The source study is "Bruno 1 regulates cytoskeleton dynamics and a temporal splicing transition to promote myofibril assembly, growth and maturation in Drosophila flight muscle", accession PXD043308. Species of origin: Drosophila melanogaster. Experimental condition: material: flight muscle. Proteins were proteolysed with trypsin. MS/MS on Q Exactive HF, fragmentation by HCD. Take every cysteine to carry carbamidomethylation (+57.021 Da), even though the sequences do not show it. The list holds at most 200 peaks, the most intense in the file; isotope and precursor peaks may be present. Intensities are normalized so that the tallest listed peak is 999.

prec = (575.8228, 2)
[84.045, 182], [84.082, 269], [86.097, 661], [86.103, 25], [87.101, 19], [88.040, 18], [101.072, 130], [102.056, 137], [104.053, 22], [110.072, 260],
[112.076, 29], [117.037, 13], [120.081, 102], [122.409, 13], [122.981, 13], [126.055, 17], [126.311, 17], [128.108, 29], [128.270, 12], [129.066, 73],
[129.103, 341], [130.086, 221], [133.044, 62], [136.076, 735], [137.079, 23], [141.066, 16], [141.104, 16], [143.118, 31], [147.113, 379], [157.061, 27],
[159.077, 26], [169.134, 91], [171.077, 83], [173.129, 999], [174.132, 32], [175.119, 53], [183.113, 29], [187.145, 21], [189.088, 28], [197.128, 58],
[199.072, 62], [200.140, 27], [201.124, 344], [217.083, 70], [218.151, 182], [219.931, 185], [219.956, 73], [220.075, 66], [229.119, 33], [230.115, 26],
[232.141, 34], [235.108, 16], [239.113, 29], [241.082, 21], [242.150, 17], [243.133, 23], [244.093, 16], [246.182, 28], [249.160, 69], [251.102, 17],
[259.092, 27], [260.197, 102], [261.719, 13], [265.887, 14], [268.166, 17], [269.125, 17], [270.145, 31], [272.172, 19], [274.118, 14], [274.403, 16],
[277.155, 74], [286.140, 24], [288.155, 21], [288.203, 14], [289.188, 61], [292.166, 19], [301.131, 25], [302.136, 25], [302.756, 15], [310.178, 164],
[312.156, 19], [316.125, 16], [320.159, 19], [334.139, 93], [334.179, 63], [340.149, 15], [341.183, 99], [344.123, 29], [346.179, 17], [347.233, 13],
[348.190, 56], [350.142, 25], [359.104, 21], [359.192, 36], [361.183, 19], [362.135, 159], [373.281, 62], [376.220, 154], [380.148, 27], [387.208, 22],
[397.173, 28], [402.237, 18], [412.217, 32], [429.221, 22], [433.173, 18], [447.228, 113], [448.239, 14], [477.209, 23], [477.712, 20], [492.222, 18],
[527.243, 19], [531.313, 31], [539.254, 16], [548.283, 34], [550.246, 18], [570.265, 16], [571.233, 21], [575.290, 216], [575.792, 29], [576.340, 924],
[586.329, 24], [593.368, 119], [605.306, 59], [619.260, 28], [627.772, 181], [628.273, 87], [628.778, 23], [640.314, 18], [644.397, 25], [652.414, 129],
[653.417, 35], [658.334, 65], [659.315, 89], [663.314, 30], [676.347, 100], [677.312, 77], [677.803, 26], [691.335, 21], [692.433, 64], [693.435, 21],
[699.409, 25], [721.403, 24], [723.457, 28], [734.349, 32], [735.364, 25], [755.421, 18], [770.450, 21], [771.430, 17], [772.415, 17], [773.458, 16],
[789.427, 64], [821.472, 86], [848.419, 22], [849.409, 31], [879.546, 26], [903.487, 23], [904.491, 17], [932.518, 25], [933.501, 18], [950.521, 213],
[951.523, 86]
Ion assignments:
- y1+, 147.113
- y2+, 260.197
- y3+, 373.281
- y5+, 593.368
- y6+, 692.433
- y7+, 821.472
- y8+, 950.521
- b2+, 201.124
- y1-H2O+, 129.103
- y1-NH3+, 130.086
- y7-H2O++, 402.237
- y8-H2O+, 932.518
- y8-NH3+, 933.501
- b2-H2O+, 183.113
- b3-H2O+, 312.156
- a2+, 173.129
- int VE, 229.119
- int EE-H2O, 241.082
- int YL-CO, 249.160
- int EE, 259.092
- int YL, 277.155
- int EVG, 286.140
- int VGY, 320.159
- int GYL, 334.179
- imm E-H2O, 84.045
- imm K-NH3, 84.082
- imm L/I, 86.097
- imm E, 102.056
- imm Y, 136.076
- imm L/I M+1, 87.101
- imm Y M+1, 137.079
- a2+ M+1, 174.132
- y6+ M+1, 693.435
- y8+ M+1, 951.523
Match: TVEEVGYLLK, probability 99%
Calculated mass: 1149.6281 Da
Explained intensity: 46%
Bonds covered: 7 of 9
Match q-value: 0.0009
Organism: Drosophila melanogaster